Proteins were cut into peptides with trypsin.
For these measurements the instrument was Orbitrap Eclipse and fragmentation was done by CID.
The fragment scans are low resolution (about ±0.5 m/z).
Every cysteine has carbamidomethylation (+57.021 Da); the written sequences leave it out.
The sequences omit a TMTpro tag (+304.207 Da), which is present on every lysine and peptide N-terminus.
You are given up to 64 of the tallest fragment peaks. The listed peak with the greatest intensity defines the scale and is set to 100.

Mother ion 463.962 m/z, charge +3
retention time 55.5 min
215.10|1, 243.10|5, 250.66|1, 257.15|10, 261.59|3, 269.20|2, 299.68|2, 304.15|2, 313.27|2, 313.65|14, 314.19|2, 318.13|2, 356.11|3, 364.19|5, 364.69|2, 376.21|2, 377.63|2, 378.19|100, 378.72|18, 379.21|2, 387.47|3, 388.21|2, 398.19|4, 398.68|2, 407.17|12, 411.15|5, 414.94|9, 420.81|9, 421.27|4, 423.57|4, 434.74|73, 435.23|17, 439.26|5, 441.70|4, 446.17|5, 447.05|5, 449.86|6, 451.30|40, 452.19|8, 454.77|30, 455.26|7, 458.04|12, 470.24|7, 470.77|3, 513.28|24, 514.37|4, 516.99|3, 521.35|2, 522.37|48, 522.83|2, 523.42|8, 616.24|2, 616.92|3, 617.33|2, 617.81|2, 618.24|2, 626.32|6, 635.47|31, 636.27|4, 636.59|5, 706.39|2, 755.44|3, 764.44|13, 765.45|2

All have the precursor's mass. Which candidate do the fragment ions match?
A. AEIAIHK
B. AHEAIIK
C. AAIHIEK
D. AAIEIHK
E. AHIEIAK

E, sequence AHIEIAK. Matching the b and y ions to the spectrum gives 4 for A, 6 for B, 4 for C, 4 for D and 16 for E.

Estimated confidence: very high
Interpreted peaks: b4 2+ 378.19, b5 2+ 434.74, y2 522.37, y1 451.30, y3 635.47, b2 513.28, b3 2+ 313.65, y4 764.44, precursor-H2O 3+ 458.04, b2 2+ 257.15, y1 isotope 452.19, b6 2+ 470.24, b3 626.32, y5 2+ 439.26, b2 isotope 514.37, b4 755.44, y4 isotope 765.45